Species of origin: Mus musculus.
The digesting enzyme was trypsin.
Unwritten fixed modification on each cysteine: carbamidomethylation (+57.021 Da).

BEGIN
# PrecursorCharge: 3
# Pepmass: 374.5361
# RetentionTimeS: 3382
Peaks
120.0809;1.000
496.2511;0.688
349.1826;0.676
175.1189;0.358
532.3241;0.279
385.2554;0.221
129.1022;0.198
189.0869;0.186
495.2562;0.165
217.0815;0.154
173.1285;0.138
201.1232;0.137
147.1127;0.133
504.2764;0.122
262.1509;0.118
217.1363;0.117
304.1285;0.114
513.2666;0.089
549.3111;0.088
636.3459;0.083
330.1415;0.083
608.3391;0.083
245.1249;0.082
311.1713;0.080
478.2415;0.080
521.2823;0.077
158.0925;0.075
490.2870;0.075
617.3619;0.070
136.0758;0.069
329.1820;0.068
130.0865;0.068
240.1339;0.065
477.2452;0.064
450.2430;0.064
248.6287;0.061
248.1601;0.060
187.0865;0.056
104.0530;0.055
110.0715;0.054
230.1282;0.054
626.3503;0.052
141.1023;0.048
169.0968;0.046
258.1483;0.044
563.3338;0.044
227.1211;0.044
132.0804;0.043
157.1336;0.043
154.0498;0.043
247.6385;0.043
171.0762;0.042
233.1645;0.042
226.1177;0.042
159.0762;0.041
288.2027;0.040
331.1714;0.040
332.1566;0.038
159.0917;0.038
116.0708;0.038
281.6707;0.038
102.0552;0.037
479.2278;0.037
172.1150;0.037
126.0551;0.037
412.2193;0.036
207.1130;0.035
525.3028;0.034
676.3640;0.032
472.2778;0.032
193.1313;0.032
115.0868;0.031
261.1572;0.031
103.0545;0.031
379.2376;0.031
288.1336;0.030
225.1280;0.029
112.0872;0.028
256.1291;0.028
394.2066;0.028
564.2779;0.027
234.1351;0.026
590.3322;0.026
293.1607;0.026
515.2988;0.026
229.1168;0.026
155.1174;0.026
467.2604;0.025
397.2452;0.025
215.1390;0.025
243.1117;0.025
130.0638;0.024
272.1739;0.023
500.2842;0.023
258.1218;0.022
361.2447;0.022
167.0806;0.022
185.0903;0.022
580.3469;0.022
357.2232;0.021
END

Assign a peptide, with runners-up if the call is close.
EKAPSLFSSR
Confidence: 99%

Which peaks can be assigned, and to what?
120.0809: immonium F
496.2511: y_4+
349.1826: y_3+
175.1189: y_1+
495.2562: b_5-H2O+
173.1285: int(SL-CO)
201.1232: int(SL)
262.1509: y_2+
513.2666: b_5+
608.3391: b_6-H2O+
245.1249: y_2-NH3+
311.1713: b_3-H2O+
478.2415: y_4-H2O+
158.0925: y_1-NH3+
329.1820: b_3+
240.1339: b_2-H2O+
248.6287: y_4++
626.3503: b_6+
141.1023: int(AP-CO)
169.0968: int(AP)
258.1483: b_2+
233.1645: int(LF-CO)
331.1714: y_3-H2O+
332.1566: y_3-NH3+
102.0552: a_1+
479.2278: y_4-NH3+
261.1572: int(LF)
112.0872: immonium R-NH3
256.1291: int(APS)
167.0806: int(PS-H2O)
185.0903: int(PS)

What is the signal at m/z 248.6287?
At m/z 248.6287 the ion is y_4++, which denotes the last 4 residues (FSSR), charge 2+.